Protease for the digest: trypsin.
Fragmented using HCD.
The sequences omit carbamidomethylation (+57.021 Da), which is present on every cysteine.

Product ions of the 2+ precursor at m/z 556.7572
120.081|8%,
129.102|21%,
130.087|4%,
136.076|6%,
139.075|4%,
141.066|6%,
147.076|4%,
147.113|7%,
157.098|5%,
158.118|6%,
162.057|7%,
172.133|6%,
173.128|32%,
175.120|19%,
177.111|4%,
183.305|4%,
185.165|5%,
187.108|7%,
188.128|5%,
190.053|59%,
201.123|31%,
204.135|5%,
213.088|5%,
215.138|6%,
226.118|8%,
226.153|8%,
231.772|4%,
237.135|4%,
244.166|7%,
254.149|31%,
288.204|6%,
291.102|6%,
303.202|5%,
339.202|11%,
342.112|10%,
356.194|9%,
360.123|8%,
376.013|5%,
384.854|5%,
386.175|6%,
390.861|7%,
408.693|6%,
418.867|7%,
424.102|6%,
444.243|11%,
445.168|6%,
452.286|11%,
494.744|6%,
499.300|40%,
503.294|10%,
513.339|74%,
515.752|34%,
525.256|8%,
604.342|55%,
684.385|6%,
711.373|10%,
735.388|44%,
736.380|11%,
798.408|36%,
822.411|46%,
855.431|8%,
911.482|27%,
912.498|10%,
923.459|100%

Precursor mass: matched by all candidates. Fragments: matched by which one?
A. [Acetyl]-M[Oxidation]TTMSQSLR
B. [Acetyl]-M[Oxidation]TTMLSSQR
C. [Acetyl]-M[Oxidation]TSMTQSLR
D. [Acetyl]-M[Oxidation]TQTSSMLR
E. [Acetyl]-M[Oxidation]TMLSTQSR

[Acetyl]-M[Oxidation]TSMTQSLR, listed as C. How many b and y ions does each candidate match? 7 for A, 5 for B, 9 for C, 6 for D and 5 for E.

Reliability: very strong
Peaks accounted for: y1 +R at 175.120, y2 +L at 288.204, y4 +QS at 503.294, y5 +T at 604.342, y6 +M at 735.388, y7 +S at 822.411, y8 +T at 923.459, b1 +[Acetyl]-M[Oxidation] at 190.053, b2 +T at 291.102, b3-H2O at 360.123, a1 at 162.057